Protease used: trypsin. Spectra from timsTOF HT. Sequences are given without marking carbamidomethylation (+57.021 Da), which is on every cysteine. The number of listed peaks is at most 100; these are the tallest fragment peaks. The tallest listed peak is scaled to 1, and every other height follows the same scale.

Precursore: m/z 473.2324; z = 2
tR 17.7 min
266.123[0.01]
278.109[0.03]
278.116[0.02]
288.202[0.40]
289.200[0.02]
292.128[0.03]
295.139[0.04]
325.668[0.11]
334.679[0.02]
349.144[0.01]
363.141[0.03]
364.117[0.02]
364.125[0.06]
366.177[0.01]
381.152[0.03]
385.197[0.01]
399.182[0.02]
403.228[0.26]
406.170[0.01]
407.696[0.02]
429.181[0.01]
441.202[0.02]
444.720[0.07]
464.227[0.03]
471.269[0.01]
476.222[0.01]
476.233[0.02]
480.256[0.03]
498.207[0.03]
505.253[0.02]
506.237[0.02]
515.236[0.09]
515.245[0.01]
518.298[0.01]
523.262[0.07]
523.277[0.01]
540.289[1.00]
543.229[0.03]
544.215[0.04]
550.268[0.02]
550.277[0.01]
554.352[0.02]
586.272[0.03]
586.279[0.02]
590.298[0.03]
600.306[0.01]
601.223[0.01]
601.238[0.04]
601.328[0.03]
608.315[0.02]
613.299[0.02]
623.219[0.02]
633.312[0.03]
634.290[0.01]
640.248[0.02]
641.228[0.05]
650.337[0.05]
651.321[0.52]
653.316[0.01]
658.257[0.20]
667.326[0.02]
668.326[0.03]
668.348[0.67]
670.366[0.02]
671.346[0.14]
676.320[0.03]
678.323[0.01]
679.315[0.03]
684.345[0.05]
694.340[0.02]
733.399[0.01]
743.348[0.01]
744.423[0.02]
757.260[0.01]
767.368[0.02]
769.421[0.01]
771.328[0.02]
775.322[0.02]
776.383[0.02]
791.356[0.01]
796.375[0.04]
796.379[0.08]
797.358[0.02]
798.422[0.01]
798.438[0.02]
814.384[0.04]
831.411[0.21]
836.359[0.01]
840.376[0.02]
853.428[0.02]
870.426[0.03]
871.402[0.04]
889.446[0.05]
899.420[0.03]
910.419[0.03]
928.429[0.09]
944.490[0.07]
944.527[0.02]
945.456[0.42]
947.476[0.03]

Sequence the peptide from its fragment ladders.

Precursor m/z = 473.2324, charge = 2+, neutral mass = 944.450 Da.

Reading from the C-terminal end, the y series starts at water plus a proton (19.018):
y2 288.202: +269.184 = possibly L/I + R (order not shown)
y3 403.228: +115.026 = D
y4 540.289: +137.061 = H
y5 668.348: +128.059 = Q
y6 831.411: +163.063 = Y
Last y ion to MH+: 114.05 = a mass that would fit N, or G + G

The b series goes from the N-terminus, and its starting value is a proton (1.007):
b ion 278.116: +277.109 = possibly N + Y (order not shown)
b ion 406.170: +128.054 = Q
b ion 543.229: +137.059 = H
b ion 658.257: +115.028 = D
How far from the last b ion to MH+ minus water? 269.19 = possibly L/I + R (order not shown)

Sequence with mass gaps: (114.05 Da)YQHD(269.184 Da).

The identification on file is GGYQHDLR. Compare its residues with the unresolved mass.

114.05: GG, 114.043 by calculation
269.184: LR, 269.185 by calculation
Calculated mass 944.446 Da; observed 944.450 Da.

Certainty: 99%
Peak annotations:
266.123,int(QH)
278.116,b(3)
288.202,y(2)
292.128,int(YQ)
325.668,y(5)-H2O++
334.679,y(5)++
366.177,int(HDL)
381.152,int(QHD)
403.228,y(3)
406.170,b(4)
407.696,y(6)-NH3++
444.720,y(7)++
464.227,precursor-H2O++
515.236,a(5)
523.262,y(4)-NH3
540.289,y(4)
543.229,b(5)
544.215,int(YQHD)
640.248,b(6)-H2O
641.228,b(6)-NH3
650.337,y(5)-H2O
651.321,y(5)-NH3
658.257,b(6)
668.348,y(5)
814.384,y(6)-NH3
831.411,y(6)
870.426,y(7)-H2O
871.402,y(7)-NH3
945.456,precursor